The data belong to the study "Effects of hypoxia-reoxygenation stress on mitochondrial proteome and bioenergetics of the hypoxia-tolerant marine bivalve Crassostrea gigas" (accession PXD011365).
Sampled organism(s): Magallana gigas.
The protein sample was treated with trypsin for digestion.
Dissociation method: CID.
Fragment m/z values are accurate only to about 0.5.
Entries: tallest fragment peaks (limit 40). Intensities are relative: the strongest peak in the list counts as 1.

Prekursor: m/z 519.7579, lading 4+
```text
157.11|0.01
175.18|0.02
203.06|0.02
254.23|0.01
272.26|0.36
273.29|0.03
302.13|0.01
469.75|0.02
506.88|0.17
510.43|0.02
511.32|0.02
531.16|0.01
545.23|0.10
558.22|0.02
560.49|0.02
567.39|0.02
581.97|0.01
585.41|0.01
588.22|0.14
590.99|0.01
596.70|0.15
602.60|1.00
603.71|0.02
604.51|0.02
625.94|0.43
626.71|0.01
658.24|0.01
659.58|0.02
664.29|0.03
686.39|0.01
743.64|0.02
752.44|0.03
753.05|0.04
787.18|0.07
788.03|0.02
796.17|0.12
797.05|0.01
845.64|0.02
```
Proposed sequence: KGDHVNVMTHPTWSVDPR
Probability: 90%
Mods: none
Error: +0.9 ppm
Matched intensity: 57%
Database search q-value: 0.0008
Precursor neutral mass: 2075.002 Da
Order not shown by the fragments: K1-V7, M8-H10, P11-W13, P17-R18
Ion assignments:
y2	272.26
b10²⁺	560.49
b16-H2O³⁺ or b16-NH3³⁺	596.70
b16³⁺	602.60
y11²⁺	664.29
b13²⁺	752.44
b14²⁺	796.17
b15²⁺	845.64